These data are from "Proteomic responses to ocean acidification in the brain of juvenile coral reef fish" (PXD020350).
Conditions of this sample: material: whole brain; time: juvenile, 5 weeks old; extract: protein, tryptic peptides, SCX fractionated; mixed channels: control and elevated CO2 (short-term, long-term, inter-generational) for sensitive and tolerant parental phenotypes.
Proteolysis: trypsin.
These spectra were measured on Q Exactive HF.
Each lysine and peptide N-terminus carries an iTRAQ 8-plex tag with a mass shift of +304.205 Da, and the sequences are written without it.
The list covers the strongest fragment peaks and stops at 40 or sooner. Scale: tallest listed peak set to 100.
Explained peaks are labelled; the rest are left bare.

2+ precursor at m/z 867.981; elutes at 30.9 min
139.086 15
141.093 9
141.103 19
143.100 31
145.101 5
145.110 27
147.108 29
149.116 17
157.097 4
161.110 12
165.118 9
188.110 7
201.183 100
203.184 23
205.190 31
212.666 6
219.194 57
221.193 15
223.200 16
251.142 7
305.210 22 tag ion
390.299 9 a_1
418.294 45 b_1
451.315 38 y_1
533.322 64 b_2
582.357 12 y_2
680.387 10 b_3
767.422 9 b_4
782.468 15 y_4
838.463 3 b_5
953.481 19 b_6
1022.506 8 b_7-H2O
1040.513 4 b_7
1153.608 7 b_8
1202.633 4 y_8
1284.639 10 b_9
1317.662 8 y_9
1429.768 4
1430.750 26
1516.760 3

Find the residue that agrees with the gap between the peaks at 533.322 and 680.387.
Between the peaks lies a gap of 147.065, matching phenylalanine (F), for which the residue mass is 147.068.

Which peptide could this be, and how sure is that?
LDFSADSLMK
Confidence in the match: 0.99

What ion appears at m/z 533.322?
mz=533.322; ion=b_2; description=the first 2 residues (LD), charge 1+